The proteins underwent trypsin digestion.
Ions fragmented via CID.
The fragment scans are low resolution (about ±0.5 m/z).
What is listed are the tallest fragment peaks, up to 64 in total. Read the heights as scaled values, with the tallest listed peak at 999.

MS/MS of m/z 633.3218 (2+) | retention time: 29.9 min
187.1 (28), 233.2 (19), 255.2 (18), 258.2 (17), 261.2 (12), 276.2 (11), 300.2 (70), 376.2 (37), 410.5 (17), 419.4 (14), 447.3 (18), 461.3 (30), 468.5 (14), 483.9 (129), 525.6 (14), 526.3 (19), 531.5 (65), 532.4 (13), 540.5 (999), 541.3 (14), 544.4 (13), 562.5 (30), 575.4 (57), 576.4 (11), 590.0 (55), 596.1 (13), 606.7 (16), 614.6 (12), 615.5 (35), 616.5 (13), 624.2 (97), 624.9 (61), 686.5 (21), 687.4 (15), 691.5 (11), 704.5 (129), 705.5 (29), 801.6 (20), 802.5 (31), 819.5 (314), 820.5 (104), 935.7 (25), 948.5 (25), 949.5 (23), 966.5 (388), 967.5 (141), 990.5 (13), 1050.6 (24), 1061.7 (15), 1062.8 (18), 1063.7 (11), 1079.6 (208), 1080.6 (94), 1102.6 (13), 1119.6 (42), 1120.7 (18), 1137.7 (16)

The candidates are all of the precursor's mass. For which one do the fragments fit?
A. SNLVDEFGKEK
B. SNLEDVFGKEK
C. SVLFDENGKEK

The peptide is SVLFDENGKEK (C). Matches among the b and y ions: 6 for A, 6 for B and 18 for C.

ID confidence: 99%
Explained peaks:
ion	m/z
b2	187.1
b3	300.2
y4	461.3
y8++	483.9
y9-H2O++	531.5
y9++	540.5
b5	562.5
y5	575.4
y5 isotope	576.4
y10++	590.0
prec-H2O++	624.2
y6-H2O	686.5
y6	704.5
y6 isotope	705.5
y7-NH3	802.5
y7	819.5
y7 isotope	820.5
y8-H2O	948.5
y8	966.5
y8 isotope	967.5
y9	1079.6
y9 isotope	1080.6
b10	1119.6
b10 isotope	1120.7